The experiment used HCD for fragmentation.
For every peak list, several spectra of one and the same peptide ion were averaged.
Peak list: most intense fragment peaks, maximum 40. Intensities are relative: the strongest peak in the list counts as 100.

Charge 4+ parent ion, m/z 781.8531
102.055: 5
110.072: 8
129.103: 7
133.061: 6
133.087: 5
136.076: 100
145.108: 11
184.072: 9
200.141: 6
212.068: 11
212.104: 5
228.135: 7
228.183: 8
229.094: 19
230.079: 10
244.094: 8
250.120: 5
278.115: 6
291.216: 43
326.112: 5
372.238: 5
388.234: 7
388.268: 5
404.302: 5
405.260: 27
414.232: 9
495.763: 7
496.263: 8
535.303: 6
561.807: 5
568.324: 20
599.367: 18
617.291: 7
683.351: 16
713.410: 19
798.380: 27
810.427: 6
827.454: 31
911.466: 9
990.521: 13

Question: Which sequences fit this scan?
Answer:
1. (+144.10)-LNNLNNYYDTC(+57.02)NNNNNNLDDYNK(+144.10)	99%

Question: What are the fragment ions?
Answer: 291.216 = y1+ | 405.260 = y2+ | 568.324 = y3+ | 683.351 = y4+ | 798.380 = y5+ | 911.466 = y6+ | 372.238 = b2+ | 599.367 = b4+ | 713.410 = b5+ | 827.454 = b6+ | 990.521 = b7+ | 388.234 = y2-NH3+ | 810.427 = b6-NH3+ | 200.141 = int(NL-CO) | 228.135 = int(NL) | 229.094 = int(NN) | 250.120 = int(NY-CO) | 278.115 = int(NY) | 136.076 = Imm-Y | 145.108 = tag ion

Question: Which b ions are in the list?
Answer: b2, b4, b5, b6 and b7.

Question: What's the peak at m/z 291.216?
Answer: The ion y1+ accounts for m/z 291.216: the last residue (K), charge 1+.

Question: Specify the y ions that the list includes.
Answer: y1, y2, y3, y4, y5 and y6.